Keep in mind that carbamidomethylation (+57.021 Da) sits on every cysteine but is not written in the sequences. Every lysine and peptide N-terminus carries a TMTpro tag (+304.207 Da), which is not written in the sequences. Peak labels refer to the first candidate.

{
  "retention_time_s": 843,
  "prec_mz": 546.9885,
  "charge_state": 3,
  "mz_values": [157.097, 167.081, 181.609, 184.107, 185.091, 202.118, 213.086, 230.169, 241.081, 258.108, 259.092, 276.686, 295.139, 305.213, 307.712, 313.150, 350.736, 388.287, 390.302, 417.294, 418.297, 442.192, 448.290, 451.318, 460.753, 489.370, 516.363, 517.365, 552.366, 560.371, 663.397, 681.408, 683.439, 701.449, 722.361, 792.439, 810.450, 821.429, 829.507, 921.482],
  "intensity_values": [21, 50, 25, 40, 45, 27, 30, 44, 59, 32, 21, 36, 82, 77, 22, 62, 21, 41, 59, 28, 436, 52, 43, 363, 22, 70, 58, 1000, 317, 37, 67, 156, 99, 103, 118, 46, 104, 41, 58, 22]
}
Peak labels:
| m/z | ion |
|---|---|
| 517.37 | b2 |
| 418.30 | b1 |
| 451.32 | y1 |
| 552.37 | y2 |
| 681.41 | y3 |
| 810.45 | y4 |
| 701.45 | b4 |
| 683.44 | b4-H2O |
| 295.14 | int PSQ-H2O |
| 305.21 | tag ion |
| 489.37 | a2 |
| 663.40 | y3-H2O |
| 313.15 | int PSQ |
| 390.30 | a1 |
| 241.08 | int EE-H2O |
| 829.51 | b5 |
| 442.19 | int PSQE |
| 167.08 | int PS-H2O |
| 792.44 | y4-H2O |
| 185.09 | int PS |
| 276.69 | y2^2 |
| 258.11 | int QE |
| 921.48 | y5-NH3 |
| 460.75 | y5-H2O^2 |
| 259.09 | int EE |
| 157.10 | int PS-CO |
First choice: LVPSQEETK
Reliability: very high
Molecular formula: C60[13C]14H125N13[15N]4O23
Calculated mass: 1637.9485 Da
Matched intensity: 86%
Cleavages seen: 7 of 8
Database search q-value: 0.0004
From protein: Nuclear autoantigenic sperm protein (NASP, P49321)
Order taken from the database: P3-S4

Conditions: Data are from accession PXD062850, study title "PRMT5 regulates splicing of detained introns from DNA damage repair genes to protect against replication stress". Derived from Homo sapiens. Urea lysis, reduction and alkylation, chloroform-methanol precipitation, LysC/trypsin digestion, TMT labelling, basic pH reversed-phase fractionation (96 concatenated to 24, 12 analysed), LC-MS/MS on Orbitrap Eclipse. Experimental condition: material: Merkel cell carcinoma cells. The proteins had been digested by trypsin. Fragment spectra were generated by HCD and measured on Orbitrap Eclipse.